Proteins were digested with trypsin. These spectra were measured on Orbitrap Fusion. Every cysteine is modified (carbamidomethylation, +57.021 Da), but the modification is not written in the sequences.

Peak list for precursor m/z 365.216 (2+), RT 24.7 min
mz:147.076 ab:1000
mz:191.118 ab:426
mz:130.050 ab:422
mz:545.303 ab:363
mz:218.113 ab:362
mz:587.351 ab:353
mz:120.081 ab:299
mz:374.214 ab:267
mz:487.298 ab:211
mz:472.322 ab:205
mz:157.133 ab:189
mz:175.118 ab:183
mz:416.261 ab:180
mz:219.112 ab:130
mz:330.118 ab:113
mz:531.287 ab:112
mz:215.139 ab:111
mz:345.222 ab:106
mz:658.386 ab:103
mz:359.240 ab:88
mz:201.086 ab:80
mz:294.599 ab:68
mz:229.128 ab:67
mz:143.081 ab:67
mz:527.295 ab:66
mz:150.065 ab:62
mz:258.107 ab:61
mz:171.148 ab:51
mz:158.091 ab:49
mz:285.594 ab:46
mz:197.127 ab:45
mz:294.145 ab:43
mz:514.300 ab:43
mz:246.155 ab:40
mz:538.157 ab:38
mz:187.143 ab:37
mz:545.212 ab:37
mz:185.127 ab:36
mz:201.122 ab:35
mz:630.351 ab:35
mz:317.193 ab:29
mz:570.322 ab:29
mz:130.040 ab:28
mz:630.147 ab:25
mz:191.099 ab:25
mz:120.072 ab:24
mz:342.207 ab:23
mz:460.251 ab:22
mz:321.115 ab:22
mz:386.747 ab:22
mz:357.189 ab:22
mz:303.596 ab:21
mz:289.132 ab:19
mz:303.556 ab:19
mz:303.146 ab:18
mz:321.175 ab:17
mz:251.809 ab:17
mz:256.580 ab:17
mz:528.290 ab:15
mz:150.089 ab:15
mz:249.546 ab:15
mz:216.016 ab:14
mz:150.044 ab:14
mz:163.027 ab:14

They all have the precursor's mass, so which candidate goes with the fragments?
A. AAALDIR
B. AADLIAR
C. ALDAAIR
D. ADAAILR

The answer is AADLIAR, option B.

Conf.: confident, 99%
Assignments: 175.12 -> y1; 246.16 -> y2; 359.24 -> y3; 472.32 -> y4; 587.35 -> y5; 658.39 -> y6; 143.08 -> b2; 258.11 -> b3; 158.09 -> y1-NH3; 229.13 -> y2-NH3; 570.32 -> y5-NH3